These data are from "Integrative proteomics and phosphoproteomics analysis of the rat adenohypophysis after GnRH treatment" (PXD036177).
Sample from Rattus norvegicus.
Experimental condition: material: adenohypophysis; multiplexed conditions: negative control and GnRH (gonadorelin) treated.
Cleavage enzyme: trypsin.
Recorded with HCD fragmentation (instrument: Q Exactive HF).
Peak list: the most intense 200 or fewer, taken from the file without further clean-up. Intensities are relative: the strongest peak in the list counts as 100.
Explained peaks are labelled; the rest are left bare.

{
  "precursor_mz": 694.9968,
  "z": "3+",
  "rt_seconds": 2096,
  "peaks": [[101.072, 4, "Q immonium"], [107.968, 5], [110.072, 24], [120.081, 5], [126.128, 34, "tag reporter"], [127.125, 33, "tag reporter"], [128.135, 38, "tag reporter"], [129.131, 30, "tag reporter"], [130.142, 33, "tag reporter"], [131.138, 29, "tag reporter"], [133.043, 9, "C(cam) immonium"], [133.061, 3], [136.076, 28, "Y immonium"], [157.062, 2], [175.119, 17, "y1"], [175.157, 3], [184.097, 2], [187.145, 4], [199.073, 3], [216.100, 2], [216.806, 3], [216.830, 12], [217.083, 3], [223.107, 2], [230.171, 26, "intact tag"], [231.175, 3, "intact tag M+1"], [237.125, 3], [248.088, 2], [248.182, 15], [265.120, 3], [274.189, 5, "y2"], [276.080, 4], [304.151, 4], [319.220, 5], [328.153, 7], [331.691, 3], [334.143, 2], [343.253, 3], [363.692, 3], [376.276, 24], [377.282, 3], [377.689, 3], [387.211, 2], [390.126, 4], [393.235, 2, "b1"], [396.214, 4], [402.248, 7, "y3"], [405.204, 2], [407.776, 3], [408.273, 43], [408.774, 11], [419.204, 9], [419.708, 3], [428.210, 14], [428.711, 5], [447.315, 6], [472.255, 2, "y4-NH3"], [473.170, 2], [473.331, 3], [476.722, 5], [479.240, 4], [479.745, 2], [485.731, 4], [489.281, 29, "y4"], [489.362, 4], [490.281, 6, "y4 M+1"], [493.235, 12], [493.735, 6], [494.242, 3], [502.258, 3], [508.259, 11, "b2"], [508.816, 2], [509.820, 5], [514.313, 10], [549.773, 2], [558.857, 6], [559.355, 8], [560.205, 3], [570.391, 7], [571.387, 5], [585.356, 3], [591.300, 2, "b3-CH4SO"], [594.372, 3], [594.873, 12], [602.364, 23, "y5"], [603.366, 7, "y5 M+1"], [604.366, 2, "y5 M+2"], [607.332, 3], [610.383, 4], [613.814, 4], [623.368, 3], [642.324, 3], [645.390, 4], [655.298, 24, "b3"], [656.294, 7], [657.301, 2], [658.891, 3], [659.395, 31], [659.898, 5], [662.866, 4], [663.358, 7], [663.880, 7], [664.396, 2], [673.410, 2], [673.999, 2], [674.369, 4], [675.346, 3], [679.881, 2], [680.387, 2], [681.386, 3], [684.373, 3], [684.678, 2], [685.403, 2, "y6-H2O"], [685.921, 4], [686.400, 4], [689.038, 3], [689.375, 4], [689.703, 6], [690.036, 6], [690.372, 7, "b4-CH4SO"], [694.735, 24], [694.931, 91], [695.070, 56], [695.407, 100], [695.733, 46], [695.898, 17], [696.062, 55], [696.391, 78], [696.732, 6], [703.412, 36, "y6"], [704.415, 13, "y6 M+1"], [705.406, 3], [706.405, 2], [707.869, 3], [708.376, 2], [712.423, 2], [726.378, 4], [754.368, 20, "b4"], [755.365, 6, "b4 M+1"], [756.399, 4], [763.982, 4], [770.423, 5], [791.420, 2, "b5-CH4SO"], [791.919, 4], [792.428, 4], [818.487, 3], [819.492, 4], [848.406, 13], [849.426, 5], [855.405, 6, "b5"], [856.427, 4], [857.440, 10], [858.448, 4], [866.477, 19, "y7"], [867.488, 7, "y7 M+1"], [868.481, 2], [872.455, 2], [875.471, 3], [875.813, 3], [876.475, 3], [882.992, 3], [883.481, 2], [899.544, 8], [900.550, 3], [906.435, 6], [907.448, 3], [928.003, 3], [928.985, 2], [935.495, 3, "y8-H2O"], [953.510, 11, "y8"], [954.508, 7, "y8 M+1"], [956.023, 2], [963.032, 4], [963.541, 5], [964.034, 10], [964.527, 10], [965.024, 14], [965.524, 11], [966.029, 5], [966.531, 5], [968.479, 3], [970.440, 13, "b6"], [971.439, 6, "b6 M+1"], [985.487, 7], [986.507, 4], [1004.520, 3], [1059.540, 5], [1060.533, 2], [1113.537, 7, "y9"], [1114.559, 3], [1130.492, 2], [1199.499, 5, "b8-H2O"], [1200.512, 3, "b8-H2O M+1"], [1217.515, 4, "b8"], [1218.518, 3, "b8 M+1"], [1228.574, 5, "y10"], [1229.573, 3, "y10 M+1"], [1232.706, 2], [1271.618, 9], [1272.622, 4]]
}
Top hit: [TMT6plex]-YDM[Oxidation]VTDC[Carbamidomethyl]SYTISQVR
Confidence: firm, 99%
PTMs: a TMT 6/10/11-plex tag on the N-terminus, oxidation on M3 and carbamidomethylation on C7
Formula: C85[13C]4H140N21[15N]O31S2
Share of listed intensity explained: 32%
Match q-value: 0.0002
Protein match: Olfactomedin-like protein 3 (Olfml3, B0BNI5)
Position in protein: 129-143
Measured neutral mass: 2081.969 Da
Stretches of unproven order: none